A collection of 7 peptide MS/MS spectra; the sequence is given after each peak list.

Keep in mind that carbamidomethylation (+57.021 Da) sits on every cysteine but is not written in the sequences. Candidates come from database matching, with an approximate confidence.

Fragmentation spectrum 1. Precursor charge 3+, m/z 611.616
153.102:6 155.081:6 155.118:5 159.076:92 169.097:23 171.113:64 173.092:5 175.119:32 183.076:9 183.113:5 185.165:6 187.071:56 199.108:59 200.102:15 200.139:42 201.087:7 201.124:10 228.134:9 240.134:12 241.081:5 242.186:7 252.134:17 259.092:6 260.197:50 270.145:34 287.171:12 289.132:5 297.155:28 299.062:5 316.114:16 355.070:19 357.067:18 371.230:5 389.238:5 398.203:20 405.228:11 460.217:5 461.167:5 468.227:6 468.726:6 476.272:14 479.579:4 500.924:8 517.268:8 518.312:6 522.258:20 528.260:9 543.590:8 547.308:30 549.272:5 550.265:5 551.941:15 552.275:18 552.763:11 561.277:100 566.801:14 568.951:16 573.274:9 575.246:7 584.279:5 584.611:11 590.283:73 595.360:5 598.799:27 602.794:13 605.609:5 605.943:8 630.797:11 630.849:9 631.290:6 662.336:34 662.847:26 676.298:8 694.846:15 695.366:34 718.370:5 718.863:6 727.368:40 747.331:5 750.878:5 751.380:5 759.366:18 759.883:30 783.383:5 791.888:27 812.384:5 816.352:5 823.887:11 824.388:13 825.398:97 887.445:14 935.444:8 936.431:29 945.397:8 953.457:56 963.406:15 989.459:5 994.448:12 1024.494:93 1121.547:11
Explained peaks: 159.076 (a2), 590.283 (p-64^3+), 187.071 (b2), 727.368 (y11-64^2+), 175.119 (y1), 791.888 (y12-64^2+), 598.799 (y9-64^2+), 662.847 (y10-64^2+), 759.366 (y11^2+), 316.114 (b3), 694.846 (y10^2+), 824.388 (y12^2+ isotope), 630.797 (y9^2+), 823.887 (y12^2+), 405.228 (y3), 573.274 (y13^3+), 517.268 (y8-64^2+), 605.943 (p-17^3+), 518.312 (y4), 289.132 (y2-17), 605.609 (p-18^3+), 812.384 (y6), 549.272 (y8^2+)
Best match: DAEEKYREM[+15.9949]M[+15.9949]IVMR (prob. 0.99)

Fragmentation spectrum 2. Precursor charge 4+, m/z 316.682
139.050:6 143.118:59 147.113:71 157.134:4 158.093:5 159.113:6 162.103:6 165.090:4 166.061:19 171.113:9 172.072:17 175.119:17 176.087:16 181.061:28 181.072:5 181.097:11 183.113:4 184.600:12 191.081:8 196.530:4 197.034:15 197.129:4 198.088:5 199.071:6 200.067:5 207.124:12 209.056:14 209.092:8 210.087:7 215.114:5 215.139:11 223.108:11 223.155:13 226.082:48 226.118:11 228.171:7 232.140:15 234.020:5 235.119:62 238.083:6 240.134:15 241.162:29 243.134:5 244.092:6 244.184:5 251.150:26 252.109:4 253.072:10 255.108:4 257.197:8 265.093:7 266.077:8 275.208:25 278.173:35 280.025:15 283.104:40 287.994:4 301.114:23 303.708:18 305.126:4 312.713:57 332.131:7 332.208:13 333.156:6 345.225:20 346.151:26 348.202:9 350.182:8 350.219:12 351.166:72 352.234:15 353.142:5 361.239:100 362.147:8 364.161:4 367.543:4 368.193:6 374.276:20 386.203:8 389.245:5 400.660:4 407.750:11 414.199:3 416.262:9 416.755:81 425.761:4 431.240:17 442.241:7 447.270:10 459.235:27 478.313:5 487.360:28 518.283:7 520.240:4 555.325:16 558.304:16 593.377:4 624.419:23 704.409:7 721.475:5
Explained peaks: 361.239 (y6^2+), 416.755 (y7-18^2+), 147.113 (y1), 312.713 (y5^2+), 226.082 (b2-18), 283.104 (b3-18), 241.162 (y6^3+), 487.360 (y4), 346.151 (internal EPH-18), 275.208 (y2), 624.419 (y5), 301.114 (b3), 374.276 (y3), 350.219 (internal HLV), 447.270 (internal PHLV), 348.202 (internal PHL), 257.197 (y2-18), 386.203 (a4), 244.092 (b2), 478.313 (internal HLVK), 721.475 (y6), 244.184 (y4^2+), 425.761 (y7^2+), 364.161 (internal EPH), 414.199 (b4)
Best match: ENGLEPHLVKK (prob. 0.99)

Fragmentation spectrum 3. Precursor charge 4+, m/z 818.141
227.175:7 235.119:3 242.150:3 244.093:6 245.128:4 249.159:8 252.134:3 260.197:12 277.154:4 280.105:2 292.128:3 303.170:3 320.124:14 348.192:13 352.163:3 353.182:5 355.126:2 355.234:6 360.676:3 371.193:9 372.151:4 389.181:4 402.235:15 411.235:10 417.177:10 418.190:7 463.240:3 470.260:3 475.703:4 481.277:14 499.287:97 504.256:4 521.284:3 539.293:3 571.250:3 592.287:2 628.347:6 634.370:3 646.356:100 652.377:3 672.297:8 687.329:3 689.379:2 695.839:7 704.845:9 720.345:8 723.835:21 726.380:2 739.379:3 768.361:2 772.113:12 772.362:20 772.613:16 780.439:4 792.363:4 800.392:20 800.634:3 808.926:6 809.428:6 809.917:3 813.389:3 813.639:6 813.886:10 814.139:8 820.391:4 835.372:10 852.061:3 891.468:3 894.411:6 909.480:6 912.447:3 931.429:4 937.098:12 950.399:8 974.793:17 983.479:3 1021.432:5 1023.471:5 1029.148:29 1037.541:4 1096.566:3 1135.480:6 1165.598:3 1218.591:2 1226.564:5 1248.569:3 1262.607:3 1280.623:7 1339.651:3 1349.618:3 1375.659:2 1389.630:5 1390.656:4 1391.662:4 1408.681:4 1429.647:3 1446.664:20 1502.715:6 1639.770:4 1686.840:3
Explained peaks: 1029.148 (y25^3+), 723.835 (y12^2+), 1446.664 (y12), 772.362 (y25^4+ isotope), 974.793 (y24^3+), 772.613 (y25^4+ 2nd isotope), 348.192 (b3), 772.113 (y25^4+), 937.098 (y23^3+), 813.886 (p-17^4+), 835.372 (y6), 950.399 (y7), 814.139 (p-17^4+ isotope), 720.345 (y5), 418.190 (y6^2+), 1135.480 (y9), 894.411 (y22^3+), 813.639 (p-18^4+), 1021.432 (y8), 792.363 (y13^2+), 475.703 (y7^2+), 360.676 (y5^2+), 1248.569 (y10), 463.240 (y3), 912.447 (b15^2+), 352.163 (y5-17^2+), 1686.840 (b14), 1349.618 (y11), 1429.647 (y12-17), 592.287 (y4)
Best match: ALYLQQRPEDETELHPTLNADDQECKR (prob. 0.99)

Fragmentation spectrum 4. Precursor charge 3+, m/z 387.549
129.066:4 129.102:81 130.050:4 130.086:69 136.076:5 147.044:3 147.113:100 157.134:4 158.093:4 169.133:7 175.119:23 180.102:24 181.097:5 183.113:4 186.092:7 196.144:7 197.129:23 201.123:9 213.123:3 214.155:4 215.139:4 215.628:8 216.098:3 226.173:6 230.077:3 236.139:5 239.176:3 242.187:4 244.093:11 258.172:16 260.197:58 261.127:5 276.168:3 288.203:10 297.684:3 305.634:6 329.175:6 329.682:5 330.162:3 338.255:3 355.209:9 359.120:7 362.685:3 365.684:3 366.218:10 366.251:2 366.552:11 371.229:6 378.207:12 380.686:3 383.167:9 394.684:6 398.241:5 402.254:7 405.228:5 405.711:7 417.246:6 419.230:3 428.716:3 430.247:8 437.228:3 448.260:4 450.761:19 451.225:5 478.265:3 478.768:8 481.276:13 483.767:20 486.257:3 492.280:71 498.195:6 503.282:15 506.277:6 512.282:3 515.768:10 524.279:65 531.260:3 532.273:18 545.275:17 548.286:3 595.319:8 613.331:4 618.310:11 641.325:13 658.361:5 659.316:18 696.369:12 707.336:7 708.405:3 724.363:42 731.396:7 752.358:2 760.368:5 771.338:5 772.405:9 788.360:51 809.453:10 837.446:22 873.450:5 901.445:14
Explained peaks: 147.113 (y1), 129.102 (y1-18), 130.086 (y1-17), 260.197 (y2), 503.282 (y4), 901.445 (b8), 618.310 (y5), 772.405 (b7), 359.120 (internal DNE), 371.229 (y3-18), 329.682 (b6^2+), 451.225 (b8^2+), 658.361 (b6), 873.450 (a8), 242.187 (b2), 486.257 (y4-17)
Best match: KLGLMDNEIK (prob. 0.85) or KLGMLDNEIK (prob. 0.10)
These differ by one swap of neighbours.

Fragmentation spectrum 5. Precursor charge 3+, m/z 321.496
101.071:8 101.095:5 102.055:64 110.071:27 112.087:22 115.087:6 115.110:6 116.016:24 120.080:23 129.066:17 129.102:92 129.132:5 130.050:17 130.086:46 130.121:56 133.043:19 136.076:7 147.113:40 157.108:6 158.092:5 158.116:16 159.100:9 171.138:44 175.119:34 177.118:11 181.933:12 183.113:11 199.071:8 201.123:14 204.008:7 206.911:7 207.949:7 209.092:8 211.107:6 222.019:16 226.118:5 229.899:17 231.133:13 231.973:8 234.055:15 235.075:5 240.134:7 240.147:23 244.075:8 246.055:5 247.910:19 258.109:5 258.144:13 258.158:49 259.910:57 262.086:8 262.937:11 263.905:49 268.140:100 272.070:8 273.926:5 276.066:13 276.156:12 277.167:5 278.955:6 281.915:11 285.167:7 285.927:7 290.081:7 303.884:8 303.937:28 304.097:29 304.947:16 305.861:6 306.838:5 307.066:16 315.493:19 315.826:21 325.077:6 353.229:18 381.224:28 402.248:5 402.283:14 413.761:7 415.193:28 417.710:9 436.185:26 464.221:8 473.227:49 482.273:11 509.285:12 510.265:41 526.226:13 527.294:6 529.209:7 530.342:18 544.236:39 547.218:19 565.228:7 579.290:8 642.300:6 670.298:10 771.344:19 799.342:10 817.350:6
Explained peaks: 268.140 (b2-17), 129.102 (y1-18), 102.055 (immonium E), 130.086 (y1-17), 510.265 (b4-17), 147.113 (y1), 381.224 (b3-17), 436.185 (y3), 112.087 (immonium R-17), 315.826 (p-18^3+ isotope), 133.043 (immonium C(cam)), 315.493 (p-18^3+), 547.218 (y4-18), 258.144 (y2-18), 509.285 (b4-18), 276.156 (y2), 799.342 (b6-17), 670.298 (b5-17), 417.710 (y6^2+), 101.071 (a1), 285.167 (b2), 565.228 (y4), 527.294 (b4)
Best match: QRLECEK (prob. 0.99)

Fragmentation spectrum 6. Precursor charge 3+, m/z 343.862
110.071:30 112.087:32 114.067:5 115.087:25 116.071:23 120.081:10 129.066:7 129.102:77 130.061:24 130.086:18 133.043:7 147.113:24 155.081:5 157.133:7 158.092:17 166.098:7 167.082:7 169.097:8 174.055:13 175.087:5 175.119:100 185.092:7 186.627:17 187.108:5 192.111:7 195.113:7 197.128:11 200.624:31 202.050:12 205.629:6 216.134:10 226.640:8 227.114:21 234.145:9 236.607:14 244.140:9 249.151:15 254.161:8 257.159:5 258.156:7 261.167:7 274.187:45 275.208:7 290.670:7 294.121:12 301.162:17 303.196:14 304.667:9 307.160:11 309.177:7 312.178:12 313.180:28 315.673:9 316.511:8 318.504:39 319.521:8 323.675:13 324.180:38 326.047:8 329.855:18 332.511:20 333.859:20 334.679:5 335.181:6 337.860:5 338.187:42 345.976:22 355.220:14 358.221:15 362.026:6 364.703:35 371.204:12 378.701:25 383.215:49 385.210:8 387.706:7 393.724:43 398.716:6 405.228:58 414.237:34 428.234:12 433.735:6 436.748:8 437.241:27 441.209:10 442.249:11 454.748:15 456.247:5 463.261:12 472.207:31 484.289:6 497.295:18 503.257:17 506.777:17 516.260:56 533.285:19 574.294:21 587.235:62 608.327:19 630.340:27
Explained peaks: 175.119 (y1), 405.228 (y3), 516.260 (y4-17), 383.215 (b3-17), 274.187 (y2), 393.724 (y6^2+), 338.187 (p-17^3+), 112.087 (immonium R-17), 200.624 (b3^2+), 313.180 (b5^2+), 630.340 (y5), 378.701 (b6^2+), 227.114 (b2-17), 533.285 (y4), 608.327 (b5-17), 497.295 (b4), 158.092 (y1-17), 249.151 (b4^2+), 463.261 (y7-17^2+), 428.234 (b7^2+), 307.160 (y5-17^2+), 304.667 (b5-17^2+), 315.673 (y5^2+), 244.140 (b2), 385.210 (y6-17^2+), 192.111 (b3-17^2+), 337.860 (p-18^3+), 257.159 (y2-17)
Best match: SRRPQMVR (prob. 0.99)

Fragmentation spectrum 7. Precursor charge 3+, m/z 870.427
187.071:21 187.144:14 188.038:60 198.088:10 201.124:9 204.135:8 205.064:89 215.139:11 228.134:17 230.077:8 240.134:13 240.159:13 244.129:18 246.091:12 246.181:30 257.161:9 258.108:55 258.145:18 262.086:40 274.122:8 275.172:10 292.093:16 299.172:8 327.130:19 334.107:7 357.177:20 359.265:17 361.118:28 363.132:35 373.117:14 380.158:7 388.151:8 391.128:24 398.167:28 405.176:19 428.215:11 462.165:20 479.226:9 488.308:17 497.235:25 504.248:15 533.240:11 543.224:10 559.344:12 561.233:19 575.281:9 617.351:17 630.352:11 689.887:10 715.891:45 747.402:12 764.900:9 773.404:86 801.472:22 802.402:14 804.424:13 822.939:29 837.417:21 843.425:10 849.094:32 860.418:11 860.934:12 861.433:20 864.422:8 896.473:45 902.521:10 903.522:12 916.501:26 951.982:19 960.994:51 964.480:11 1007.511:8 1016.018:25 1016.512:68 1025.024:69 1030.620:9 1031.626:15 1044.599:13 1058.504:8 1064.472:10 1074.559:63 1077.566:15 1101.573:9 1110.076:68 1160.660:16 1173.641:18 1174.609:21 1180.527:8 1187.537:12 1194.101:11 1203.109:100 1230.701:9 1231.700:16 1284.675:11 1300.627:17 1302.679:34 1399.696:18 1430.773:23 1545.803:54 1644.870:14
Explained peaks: 1203.109 (y21^2+), 205.064 (b2), 773.404 (y13^2+), 1025.024 (y17^2+), 1016.512 (y17-17^2+), 1110.076 (y19^2+), 1074.559 (y18^2+), 258.108 (internal QE), 1545.803 (y13), 960.994 (y16^2+), 896.473 (y15^2+), 715.891 (y12^2+), 262.086 (b3), 363.132 (a4), 1302.679 (y11), 849.094 (p-64^3+), 246.181 (y2), 822.939 (y14^2+), 398.167 (b5-64), 916.501 (y8), 497.235 (b6-64), 1016.018 (y17-18^2+), 391.128 (b4), 1430.773 (y12), 801.472 (y7), 187.071 (internal GE), 462.165 (b5), 357.177 (internal VQE), 561.233 (b6), 405.176 (internal QEF), 951.982 (y16-18^2+), 327.130 (b4-64), 244.129 (internal DK), 258.145 (internal KE), 1173.641 (y10), 488.308 (y4), 617.351 (y5), 228.134 (internal VQ), 359.265 (y3), 504.248 (internal VQEF), 1644.870 (y14), 373.117 (b4-18), 240.134 (internal KE-18), 1044.599 (y9), 1284.675 (y11-18), 428.215 (internal EAVQ), 1194.101 (y21-18^2+), 533.240 (a6), 198.088 (b3-64), 543.224 (b6-18), 1064.472 (b10), 1101.573 (y19-17^2+), 864.422 (p-18^3+), 299.172 (internal AVQ), 334.107 (internal M[+15.9949]GE)
Best match: GM[+15.9949]GEAVQEFVDKEEKDAIEELVK (prob. 0.99)

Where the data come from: Sample species: Homo sapiens. MRN (Expi293F) with 80 bp dsDNA, ATP and ATM crosslinked with BS3, SDS-PAGE, in-gel trypsin digestion, C18 StageTips; EASY-nLC 1200 55 cm C18 column, Orbitrap Exploris 480 DDA top10, stepped HCD; xiSEARCH crosslink search. Protein digestion was performed with trypsin. The data come from Orbitrap Exploris 480. Where isotope peaks gave a fragment's charge, it was converted to its singly charged m/z.